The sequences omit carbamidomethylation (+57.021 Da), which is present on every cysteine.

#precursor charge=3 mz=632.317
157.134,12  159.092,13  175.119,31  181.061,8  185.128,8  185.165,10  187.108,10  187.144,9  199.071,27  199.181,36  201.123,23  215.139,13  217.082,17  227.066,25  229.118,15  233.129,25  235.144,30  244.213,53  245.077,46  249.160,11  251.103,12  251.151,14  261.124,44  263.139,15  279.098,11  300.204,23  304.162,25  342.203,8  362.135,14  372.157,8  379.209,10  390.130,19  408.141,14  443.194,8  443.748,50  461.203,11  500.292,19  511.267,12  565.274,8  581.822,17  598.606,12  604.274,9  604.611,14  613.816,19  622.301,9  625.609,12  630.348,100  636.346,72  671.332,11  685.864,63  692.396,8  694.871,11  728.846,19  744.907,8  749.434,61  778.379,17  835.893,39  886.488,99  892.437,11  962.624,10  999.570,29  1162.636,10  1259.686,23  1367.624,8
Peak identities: {"175.12": "y1 +R", "636.35": "y5", "749.43": "y6 +L", "886.49": "y7 +H", "443.75": "y7++", "999.57": "y8 +I", "500.29": "y8++", "1162.64": "y9 +Y", "581.82": "y9++", "1259.69": "y10 +P", "630.35": "y10++", "694.87": "y11++ +E", "245.08": "b2 +ED", "408.14": "b3 +Y", "685.86": "y11-H2O++", "227.07": "b2-H2O", "390.13": "b3-H2O", "217.08": "a2", "201.12": "int VE-CO", "229.12": "int VE", "233.13": "int PY-CO", "235.14": "int YV-CO", "251.10": "int DY-CO", "251.15": "int IH", "261.12": "int PY", "263.14": "int YV", "279.10": "int DY", "511.27": "int PYIH"}
Match: EDYVEPYIHLGQLYR
Assignment confidence: very strong
Chemical formula: C88H127N21O26
Calculated monoisotopic mass: 1893.9261 Da
Intensity explained: 63%
Cleavages seen: 10 of 14
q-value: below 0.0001
From protein: TPR repeat protein (EHI_133920, C4M1M2)
Residues: 390-404
Species: Entamoeba histolytica
Observed mass: 1893.929 Da

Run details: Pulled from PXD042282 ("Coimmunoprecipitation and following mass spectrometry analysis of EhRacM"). Organism of origin: Entamoeba histolytica HM-1:IMSS. Sample details: strain: HM-1:IMSS; material: trophozoites; genotype: HA-EhRacM overexpression; treatment: DSP crosslinking; medium: BIS medium; extract: anti-HA co-immunoprecipitation eluate. Enzyme used for proteolysis: trypsin. The mass spectrometer was Orbitrap Fusion Lumos.